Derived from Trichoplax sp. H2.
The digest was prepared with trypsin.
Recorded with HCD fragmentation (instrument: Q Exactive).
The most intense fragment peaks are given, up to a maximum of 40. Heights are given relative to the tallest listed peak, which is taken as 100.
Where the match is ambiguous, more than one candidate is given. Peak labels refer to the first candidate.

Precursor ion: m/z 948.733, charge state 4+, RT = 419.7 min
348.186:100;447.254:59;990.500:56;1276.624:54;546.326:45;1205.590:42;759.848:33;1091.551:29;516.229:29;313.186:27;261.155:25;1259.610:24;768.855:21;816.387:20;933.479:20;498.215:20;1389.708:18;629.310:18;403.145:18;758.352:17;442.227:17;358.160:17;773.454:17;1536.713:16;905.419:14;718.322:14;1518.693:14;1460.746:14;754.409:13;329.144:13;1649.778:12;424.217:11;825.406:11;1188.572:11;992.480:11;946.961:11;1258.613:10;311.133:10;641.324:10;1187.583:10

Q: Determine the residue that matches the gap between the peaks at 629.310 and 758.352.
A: Peak-to-peak difference 129.042; matches glutamate (E), residue mass 129.043.

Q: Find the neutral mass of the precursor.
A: The expression (m/z − 1.00728) × 4 evaluates to 3790.903 Da.

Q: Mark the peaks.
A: {"261.16": "y3 +GGK", "348.19": "y4 +S", "447.25": "y5 +V", "546.33": "y6 +V", "773.45": "y8 +NI", "933.48": "y9 +C(+57.02)", "990.50": "y10 +G", "1091.55": "y11 +T", "1205.59": "y12 +N", "1276.62": "y13 +A", "1389.71": "y14 +I", "1460.75": "y15 +A", "403.15": "b4", "516.23": "b5 +L", "629.31": "b6 +L", "758.35": "b7 +E", "905.42": "b8 +F", "718.32": "b13(2+)", "1536.71": "b14 +T", "768.86": "b14(2+)", "1649.78": "b15 +I", "825.41": "b15(2+)", "1187.58": "y12-H2O", "1188.57": "y12-NH3", "1258.61": "y13-H2O", "1259.61": "y13-NH3", "498.22": "b5-H2O", "1518.69": "b14-H2O", "759.85": "b14-H2O(2+)", "816.39": "b15-H2O(2+)", "311.13": "EAQ-H2O internal", "313.19": "AQI internal", "329.14": "EAQ internal", "358.16": "DEL internal", "442.23": "LEAQ internal"}

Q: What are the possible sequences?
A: SADELLEFSKGEETILEAQIQAIANTGC(+57.02)NIVVSGGK
Match confidence: 99%

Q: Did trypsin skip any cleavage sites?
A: Missed sites: 1, after K10.